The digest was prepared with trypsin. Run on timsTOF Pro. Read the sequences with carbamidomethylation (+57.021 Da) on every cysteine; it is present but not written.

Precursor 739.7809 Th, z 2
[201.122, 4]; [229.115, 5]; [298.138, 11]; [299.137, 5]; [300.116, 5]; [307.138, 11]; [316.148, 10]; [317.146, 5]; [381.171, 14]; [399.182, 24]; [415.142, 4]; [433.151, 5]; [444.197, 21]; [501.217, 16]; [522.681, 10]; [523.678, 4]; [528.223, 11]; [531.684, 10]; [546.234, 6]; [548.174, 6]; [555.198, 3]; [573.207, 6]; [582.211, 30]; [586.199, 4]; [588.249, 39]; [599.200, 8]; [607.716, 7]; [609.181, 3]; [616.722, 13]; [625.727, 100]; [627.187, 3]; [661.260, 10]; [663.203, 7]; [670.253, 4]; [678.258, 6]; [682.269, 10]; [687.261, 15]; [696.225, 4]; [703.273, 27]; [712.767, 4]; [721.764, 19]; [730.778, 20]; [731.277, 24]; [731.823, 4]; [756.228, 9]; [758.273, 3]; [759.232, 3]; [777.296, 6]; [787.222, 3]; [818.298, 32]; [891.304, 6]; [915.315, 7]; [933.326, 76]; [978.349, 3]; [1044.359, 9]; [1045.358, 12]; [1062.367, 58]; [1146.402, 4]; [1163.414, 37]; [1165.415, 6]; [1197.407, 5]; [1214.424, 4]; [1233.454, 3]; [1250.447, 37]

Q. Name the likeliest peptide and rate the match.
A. DLSTEDDDSGHCK
Reliability: confident

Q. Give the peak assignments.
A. {"a2": 201.122, "b2": 229.115, "b3-H2O": 298.138, "y2": 307.138, "b3": 316.148, "b4-H2O": 399.182, "internal STED": 433.151, "y3": 444.197, "y4": 501.217, "y9-H2O^2": 522.681, "b5-H2O": 528.223, "y9^2": 531.684, "b5": 546.234, "y10-H2O^2": 573.207, "y10^2": 582.211, "y5": 588.249, "y11-H2O^2": 616.722, "y11^2": 625.727, "b6": 661.260, "y12^2": 682.269, "y6": 703.273, "precursor-H2O^2": 730.778, "precursor-H2O^2 isotope": 731.277, "b7-H2O": 758.273, "y7": 818.298, "b8": 891.304, "y8-H2O": 915.315, "y8": 933.326, "b9": 978.349, "y9-H2O": 1044.359, "y9": 1062.367, "y10": 1163.414, "y11": 1250.447}

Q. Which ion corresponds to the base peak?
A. m/z: 625.727 | Ion: y11^2 | Description: the last 11 residues (STEDDDSGHCK), charge 2+

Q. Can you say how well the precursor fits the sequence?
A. Taking 739.7886 as the calculated m/z, the error equals -10.5 ppm.

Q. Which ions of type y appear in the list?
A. y2, y3, y4, y5, y6, y7, y8, y9, y10, y11 and y12.